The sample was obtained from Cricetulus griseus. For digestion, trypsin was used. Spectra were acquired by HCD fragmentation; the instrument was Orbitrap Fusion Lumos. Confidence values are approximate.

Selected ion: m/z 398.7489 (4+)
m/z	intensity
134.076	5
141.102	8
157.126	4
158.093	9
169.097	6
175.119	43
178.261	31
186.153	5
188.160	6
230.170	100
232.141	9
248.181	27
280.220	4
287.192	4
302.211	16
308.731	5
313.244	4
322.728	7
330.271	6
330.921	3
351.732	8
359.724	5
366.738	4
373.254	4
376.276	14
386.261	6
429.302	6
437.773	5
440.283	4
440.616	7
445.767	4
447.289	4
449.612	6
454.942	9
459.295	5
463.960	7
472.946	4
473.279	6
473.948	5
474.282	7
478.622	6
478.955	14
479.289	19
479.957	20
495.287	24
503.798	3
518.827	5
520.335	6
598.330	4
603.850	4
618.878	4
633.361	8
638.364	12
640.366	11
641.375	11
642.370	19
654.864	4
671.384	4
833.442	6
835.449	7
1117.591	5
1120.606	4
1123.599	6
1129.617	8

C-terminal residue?
Arginine [R].

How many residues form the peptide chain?
Number of residues: 8.

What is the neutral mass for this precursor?
1590.966 Da, i.e. (m/z − 1.00728) × 4.

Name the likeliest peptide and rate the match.
(+229.16)-GK(+229.16)TEDK(+229.16)AR (almost certain, 99%)

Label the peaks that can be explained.
230.170 cleaved tag
175.119 y1
495.287 b5^2
302.211 y3^2
158.093 y1-NH3
322.728 b2^2
449.612 b6^3
359.724 y4^2
437.773 b4^2
287.192 b1
373.254 b3^2